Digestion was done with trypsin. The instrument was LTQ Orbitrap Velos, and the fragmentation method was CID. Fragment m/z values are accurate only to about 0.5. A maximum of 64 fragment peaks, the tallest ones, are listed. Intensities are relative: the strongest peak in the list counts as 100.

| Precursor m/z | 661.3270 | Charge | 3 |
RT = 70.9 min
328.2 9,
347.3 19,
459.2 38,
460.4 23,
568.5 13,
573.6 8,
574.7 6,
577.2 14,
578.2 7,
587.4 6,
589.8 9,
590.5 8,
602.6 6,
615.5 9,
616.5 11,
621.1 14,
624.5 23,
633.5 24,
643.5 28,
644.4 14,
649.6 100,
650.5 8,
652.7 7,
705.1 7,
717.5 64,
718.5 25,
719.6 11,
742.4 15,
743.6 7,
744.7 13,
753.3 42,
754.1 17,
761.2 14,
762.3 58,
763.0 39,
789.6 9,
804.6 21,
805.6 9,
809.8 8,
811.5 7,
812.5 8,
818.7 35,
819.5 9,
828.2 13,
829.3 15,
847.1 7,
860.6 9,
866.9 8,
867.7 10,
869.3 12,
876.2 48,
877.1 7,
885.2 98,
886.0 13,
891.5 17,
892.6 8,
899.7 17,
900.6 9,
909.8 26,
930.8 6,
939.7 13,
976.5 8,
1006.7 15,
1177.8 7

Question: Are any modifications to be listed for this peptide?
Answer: Nope.

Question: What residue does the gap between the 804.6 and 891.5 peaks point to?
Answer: A difference of 86.9 is observed; it matches serine (S), residue mass 87.0.

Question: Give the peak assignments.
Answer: 347.3 (y3 +TVK), 460.4 (y4 +L), 573.6 (y5 +I), 717.5 (y7 +GS), 804.6 (y8 +S), 891.5 (y9 +S), 1006.7 (y10 +D), 577.2 (y11^2 +F), 621.1 (y12^2 +S), 828.2 (y15^2 +MPW), 885.2 (y16^2 +N), 328.2 (b3 +NVN), 459.2 (b4 +M), 742.4 (b6 +PW), 829.3 (b7 +S), 976.5 (b8 +F), 589.8 (b10^2 +DS), 633.5 (b11^2 +S), 818.7 (b15^2), 869.3 (b16^2 +T), 643.5 (y6-NH3), 568.5 (y11-H2O^2), 876.2 (y16-H2O^2), 811.5 (b7-H2O), 624.5 (b11-H2O^2), 644.4 (y6-NH3 iso1), 718.5 (y7 iso1), 743.6 (b6 iso1), 805.6 (y8 iso1), 892.6 (y9 iso1)

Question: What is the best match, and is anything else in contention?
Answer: NVNMPWSFDSSGSILTVK
Est. probability: 99%
Other candidates: -

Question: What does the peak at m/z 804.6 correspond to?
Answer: At m/z 804.6 the ion is y8, which denotes the last 8 residues (SGSILTVK), charge 1+.

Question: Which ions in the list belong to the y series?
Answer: y3, y4, y5, y7, y8, y9, y10, y11, y12, y15 and y16.

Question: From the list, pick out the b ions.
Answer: b3, b4, b6, b7, b8, b10, b11, b15 and b16.